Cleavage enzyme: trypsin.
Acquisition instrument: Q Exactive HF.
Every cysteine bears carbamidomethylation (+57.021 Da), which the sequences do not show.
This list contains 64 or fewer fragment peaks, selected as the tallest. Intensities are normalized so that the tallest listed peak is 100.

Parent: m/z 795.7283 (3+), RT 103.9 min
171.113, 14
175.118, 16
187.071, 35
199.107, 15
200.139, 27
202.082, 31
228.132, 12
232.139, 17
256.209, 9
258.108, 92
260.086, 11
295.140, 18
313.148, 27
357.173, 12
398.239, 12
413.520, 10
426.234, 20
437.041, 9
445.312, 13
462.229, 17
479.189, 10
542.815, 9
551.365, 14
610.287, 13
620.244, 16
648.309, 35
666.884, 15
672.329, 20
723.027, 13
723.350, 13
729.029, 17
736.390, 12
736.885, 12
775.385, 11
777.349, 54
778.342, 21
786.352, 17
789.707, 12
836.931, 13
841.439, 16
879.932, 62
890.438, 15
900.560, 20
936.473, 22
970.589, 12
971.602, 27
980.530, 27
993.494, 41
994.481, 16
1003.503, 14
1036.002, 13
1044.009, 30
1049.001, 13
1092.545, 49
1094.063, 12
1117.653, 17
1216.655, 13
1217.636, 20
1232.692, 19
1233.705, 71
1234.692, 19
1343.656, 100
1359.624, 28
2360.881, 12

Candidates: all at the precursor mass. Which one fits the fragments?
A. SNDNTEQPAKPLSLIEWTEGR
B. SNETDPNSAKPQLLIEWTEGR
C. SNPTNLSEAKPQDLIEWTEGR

Candidate C: SNPTNLSEAKPQDLIEWTEGR.

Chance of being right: 99%
Identified fragments: y_1 175.118 | b_2 202.082 | y_2 232.139 | internal NPT-H2O 295.140 | internal NPT 313.148 | internal QDL 357.173 | internal PTNL 426.234 | y_4 462.229 | b_6-NH3 610.287 | y_5 648.309 | y_11²⁺ 672.329 | y_6 777.349 | y_15²⁺ 879.932 | y_7 890.438 | y_16²⁺ 936.473 | y_17²⁺ 993.494 | y_18²⁺ 1044.009 | y_19²⁺ 1092.545 | y_11 1343.656